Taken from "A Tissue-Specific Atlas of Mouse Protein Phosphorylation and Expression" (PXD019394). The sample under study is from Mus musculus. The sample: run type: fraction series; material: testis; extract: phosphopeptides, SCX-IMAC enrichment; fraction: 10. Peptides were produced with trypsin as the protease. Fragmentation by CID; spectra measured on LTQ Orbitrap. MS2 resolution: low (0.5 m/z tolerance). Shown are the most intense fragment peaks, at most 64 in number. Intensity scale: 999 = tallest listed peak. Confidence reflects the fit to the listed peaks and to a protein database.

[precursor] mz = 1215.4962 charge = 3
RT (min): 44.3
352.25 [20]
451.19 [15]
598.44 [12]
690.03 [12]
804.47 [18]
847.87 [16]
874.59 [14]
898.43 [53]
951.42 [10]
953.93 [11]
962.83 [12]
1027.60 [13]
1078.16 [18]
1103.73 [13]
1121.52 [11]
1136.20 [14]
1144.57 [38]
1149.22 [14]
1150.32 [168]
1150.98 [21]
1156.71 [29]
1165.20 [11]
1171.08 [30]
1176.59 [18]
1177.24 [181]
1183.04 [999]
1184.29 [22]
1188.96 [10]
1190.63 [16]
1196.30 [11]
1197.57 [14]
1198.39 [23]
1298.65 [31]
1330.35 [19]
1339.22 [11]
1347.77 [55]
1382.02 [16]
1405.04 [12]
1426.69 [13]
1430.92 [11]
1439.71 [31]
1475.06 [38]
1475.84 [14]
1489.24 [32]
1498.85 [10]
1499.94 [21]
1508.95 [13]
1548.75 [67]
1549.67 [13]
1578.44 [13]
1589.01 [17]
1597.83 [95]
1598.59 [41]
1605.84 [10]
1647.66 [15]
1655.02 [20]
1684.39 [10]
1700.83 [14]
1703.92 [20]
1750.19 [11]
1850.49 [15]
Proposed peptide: THIVFAS[Phospho]DNES[Phospho]ETEETSTQEQSC[Carbamidomethyl]PEKELMK (80%); else THIVFAS[Phospho]DNESET[Phospho]EETSTQEQSC[Carbamidomethyl]PEKELMK (15%)
The site of the modification is ambiguous.
Protein: Nucleolar protein 8 (Nol8, Q3UHX0)
Peak annotations under the best match: 898.43 is y15++, 1347.77 is y22++, 1597.83 is y26++, 1703.92 is y28++, 352.25 is b3, 1198.39 is b20++, 1177.24 is y20-H3PO4++, 1298.65 is y22-H3PO4++, 1439.71 is y24-H3PO4++, 1475.06 is y25-H3PO4++, 1548.75 is y26-H3PO4++, 1183.04 is prec-H3PO4+++